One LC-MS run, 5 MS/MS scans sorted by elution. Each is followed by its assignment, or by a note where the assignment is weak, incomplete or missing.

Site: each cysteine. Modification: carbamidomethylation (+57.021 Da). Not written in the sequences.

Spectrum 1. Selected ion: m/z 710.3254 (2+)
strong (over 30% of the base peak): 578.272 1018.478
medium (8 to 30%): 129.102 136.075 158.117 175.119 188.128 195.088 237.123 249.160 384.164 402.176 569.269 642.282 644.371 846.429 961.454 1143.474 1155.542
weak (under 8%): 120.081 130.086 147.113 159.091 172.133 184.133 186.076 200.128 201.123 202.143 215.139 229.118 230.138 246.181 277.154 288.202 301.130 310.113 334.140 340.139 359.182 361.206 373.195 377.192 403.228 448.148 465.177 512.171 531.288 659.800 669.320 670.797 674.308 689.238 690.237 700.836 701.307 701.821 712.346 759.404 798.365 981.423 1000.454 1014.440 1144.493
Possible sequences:
  TYHGDSDLQLDR, probability 99%
Modified residues: none | Precursor neutral mass: 1418.636 Da
Assignments: y10^2 578.272; y9 1018.478; y5 644.371; y1 175.119; b3 402.176; y7 846.429; a2 237.123; y10 1155.542; y8 961.454; immonium Y 136.075; internal-HG 195.088; b3-H2O 384.164; y10-H2O^2 569.269; internal-YH 301.130; internal-HGD 310.113; y11^2 659.800; y4 531.288; internal-DL-CO 201.123; y3 403.228; y6 759.404; internal-DL 229.118

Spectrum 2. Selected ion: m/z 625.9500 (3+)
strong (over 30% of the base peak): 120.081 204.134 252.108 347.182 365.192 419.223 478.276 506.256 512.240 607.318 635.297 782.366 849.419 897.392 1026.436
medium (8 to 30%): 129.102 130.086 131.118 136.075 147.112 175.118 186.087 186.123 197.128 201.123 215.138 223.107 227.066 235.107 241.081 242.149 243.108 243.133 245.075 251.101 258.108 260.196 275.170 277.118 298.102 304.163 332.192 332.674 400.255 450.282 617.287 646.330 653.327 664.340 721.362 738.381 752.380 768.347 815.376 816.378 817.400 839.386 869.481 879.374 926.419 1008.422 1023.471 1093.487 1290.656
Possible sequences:
  HNLLEGGQEDFESSGAGK selected as M+1, probability 90%
Modified residues: none | Precursor neutral mass: 1874.828 Da (M+1 peak)
Assignments: y6 506.256; b5 607.318; y7 635.297; b4 478.276; immonium F 120.081; y8 782.366; y9 897.392; b3 365.192; b2 252.108; y10 1026.436; y5 419.223; b8 849.419; y2 204.134; b3-H2O 347.182; y4 332.192; b7 721.362; b10 1093.487; y7-H2O 617.287; y1-H2O 129.102; y1 147.112; b6 664.340; internal-GQ 186.087; internal-LE-CO 215.138; b5^2 304.163; b6^2 332.674; y3 275.170; y10-H2O 1008.422; y1-NH3 130.086; internal-GGQ 243.108; y2-H2O 186.123; internal-FE 277.118; b6-H2O 646.330; internal-ED 245.075; internal-LE 243.133; internal-QE 258.108; a4 450.282; y9-H2O 879.374; internal-ED-H2O 227.066

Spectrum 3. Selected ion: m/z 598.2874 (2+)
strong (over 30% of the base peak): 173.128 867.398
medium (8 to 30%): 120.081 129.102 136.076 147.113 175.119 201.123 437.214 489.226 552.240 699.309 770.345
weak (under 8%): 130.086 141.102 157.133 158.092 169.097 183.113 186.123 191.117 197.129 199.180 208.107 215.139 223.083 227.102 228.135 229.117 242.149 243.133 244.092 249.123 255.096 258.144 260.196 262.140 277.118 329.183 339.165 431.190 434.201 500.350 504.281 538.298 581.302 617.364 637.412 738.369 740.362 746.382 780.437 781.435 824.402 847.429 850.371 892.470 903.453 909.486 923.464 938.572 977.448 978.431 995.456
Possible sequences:
  SLQPAFDFDR, probability 99%
Modified residues: none | Precursor neutral mass: 1194.560 Da
Assignments: y7 867.398; a2 173.128; y1 175.119; immonium F 120.081; y3 437.214; b2 201.123; y6 770.345; y8-H2O^2 489.226; y4 552.240; y5 699.309; y8-NH3 978.431; internal-PA 169.097; y7^2 434.201; internal-PA-CO 141.102; y8 995.456; internal-PAFD 431.190; y7-NH3 850.371; b3 329.183; internal-LQ 242.149; y8-H2O 977.448; b2-H2O 183.113; y1-NH3 158.092

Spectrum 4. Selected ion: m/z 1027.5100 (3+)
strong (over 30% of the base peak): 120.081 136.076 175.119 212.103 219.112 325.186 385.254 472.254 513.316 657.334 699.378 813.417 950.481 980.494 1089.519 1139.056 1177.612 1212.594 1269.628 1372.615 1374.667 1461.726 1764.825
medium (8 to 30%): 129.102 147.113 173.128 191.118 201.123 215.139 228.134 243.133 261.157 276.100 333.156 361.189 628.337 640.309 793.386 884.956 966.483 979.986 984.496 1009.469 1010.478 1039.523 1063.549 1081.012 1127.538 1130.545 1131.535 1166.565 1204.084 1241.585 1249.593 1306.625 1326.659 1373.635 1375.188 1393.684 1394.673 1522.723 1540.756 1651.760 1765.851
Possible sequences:
  FANPNIFVGENILEESENLHNADQPLR, probability 90%
Modified residues: none | Precursor neutral mass: 3079.508 Da
Assignments: immonium F 120.081; internal-NP 212.103; b10 1089.519; y21^2 1212.594; y4 513.316; y8 950.481; y1 175.119; y7 813.417; internal-PNI 325.186; y20^2 1139.056; b2 219.112; b6 657.334; y3 385.254; y15 1764.825; internal-PNIF 472.254; y10 1177.612; y6 699.378; y24^2 1374.667; y14 1651.760; b3 333.156; a2 191.118; b14-H2O 1540.756; y13 1522.723; y12 1393.684; internal-LE 243.133; y21-NH3^2 1204.084; b6-NH3 640.309; y19-NH3^2 1081.012; y11 1306.625; internal-LE-CO 215.139; y5 628.337; internal-IF 261.157; internal-NI 228.134; y20-NH3^2 1130.545; y9 1063.549

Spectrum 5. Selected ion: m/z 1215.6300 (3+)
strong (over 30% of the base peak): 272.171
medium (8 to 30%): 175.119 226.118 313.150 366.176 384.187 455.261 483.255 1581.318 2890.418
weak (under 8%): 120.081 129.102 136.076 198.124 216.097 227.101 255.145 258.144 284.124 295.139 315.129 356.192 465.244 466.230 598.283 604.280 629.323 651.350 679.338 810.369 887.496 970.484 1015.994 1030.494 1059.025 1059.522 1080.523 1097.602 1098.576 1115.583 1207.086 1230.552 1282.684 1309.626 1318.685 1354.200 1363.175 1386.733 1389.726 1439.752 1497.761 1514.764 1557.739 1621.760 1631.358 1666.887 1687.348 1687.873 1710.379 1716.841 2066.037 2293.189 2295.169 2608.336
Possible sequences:
  PQSAVPADTAAAPEVGPVLRPLYMDVQATTPLDPR selected as M+1, probability 60%
  PQSAVPADTAAAPEVGPVLRPLYMDVQ[+0.9840]ATTPLDPR, probability 30%
The 1 Da shift has two readings: isotope or deamidation.
Precursor neutral mass: 3643.868 Da (M+1 peak)
Assignments for the first candidate: y2 272.171; b4 384.187; y30^2 1581.318; b5 483.255; b2 226.118; b3 313.150; y1 175.119; a5 455.261; b4-H2O 366.176; y23^2 1282.684; b5-H2O 465.244; y10 1097.602; b3-H2O 295.139; y27^2 1439.752; immonium Y 136.076; a2 198.124; y2-NH3 255.145; internal-SAV 258.144; a4 356.192; b5-NH3 466.230; y15 1716.841; b7 651.350; internal-QS 216.097; internal-PE 227.101; internal-PAD 284.124; b12 1080.523

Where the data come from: The sample derives from Homo sapiens. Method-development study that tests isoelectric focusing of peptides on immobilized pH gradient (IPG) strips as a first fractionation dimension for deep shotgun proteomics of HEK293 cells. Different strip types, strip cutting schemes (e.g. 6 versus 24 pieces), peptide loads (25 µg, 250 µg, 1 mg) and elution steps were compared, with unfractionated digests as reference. Conditions of this sample: run type: fraction series; strain: HEK293; material: cells; dose: 250 µg peptide; fraction: 02. For these spectra the fragmentation method was HCD.